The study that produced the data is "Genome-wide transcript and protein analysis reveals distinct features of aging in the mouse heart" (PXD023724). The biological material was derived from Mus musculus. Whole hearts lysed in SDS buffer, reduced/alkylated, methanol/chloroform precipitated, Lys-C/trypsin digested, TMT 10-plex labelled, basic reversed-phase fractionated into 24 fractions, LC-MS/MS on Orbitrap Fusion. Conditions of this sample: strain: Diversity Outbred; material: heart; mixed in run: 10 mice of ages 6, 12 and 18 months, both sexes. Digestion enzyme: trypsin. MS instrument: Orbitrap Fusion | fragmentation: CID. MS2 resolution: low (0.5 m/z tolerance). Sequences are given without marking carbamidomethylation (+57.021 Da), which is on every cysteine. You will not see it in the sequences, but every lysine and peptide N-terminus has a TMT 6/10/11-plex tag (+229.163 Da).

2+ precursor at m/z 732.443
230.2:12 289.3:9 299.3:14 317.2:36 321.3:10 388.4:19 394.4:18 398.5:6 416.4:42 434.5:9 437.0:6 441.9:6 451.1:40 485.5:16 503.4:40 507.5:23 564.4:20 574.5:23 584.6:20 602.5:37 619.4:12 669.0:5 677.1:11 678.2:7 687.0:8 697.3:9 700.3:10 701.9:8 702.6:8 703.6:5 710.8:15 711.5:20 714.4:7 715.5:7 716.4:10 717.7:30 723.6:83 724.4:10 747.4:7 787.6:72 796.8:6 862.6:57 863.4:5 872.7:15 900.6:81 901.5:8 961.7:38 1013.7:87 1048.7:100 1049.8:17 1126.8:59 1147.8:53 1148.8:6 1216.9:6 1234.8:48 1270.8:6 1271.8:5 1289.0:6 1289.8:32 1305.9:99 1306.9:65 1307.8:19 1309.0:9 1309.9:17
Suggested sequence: SVSVQGIIIYR [very strong]
PTMs: only the fixed ones
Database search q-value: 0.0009
Protein: ADP/ATP translocase 1 (Slc25a4, P48962)
Residues: 178-188
Taxon: Mus musculus
Cleavage: one end was not made by the enzyme
Identified fragments:
y4 564.4
y7 862.6
y8 961.7
y9 1048.7
y10 1147.8
b1 317.2
b2 416.4
b3 503.4
b4 602.5
b6 787.6
b7 900.6
b8 1013.7
b9 1126.8
b10 1289.8
y2-NH3 321.3
b2-H2O 398.5
b3-H2O 485.5
b4-H2O 584.6
a1 289.3
a2 388.4
a5 702.6
y10 2+ or a4 574.5
p-H2O 2+ 723.6
p-NH3 2+ 724.4
b7 isotope 901.5
y9 isotope 1049.8
y10 isotope 1148.8